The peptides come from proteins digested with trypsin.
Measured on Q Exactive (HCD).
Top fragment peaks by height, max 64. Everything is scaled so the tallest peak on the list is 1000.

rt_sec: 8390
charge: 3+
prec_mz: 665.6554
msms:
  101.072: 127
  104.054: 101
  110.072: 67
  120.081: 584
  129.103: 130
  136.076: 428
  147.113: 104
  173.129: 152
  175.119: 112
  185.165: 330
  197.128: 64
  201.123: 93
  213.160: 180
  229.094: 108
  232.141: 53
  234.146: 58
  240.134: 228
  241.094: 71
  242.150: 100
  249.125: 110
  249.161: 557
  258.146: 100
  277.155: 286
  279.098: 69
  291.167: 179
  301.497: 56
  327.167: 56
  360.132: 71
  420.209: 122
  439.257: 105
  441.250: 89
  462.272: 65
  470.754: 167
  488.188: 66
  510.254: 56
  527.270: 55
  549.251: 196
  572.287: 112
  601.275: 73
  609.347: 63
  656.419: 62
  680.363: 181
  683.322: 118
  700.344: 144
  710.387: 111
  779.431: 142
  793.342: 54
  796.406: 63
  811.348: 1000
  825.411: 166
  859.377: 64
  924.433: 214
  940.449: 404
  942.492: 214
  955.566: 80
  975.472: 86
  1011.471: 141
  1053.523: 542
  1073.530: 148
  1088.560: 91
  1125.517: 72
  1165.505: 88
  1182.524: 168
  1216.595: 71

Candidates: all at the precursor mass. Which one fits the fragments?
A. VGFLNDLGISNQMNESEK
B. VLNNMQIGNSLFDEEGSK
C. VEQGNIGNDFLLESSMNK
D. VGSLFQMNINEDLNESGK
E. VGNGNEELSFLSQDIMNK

Best fit: B

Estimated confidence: 99%
Annotation: 101.072 (Imm-Q) | 104.054 (Imm-M) | 120.081 (Imm-F) | 129.103 (y1-H2O+) | 147.113 (y1+) | 173.129 (SL-CO internal) | 185.165 (a2+) | 201.123 (SL internal) | 213.160 (b2+) | 229.094 (NN internal) | 234.146 (y2+) | 242.150 (QI internal) | 291.167 (y3+) | 360.132 (NNM internal) | 420.209 (y4+) | 441.250 (b4+) | 549.251 (y5+) | 572.287 (b5+) | 683.322 (b6-NH3+) | 700.344 (b6+) | 793.342 (y7-H2O+) | 796.406 (b7-NH3+) | 811.348 (y7+) | 924.433 (y8+) | 1011.471 (y9+) | 1053.523 (b10-H2O+) | 1125.517 (y10+) | 1165.505 (y11-NH3+) | 1182.524 (y11+)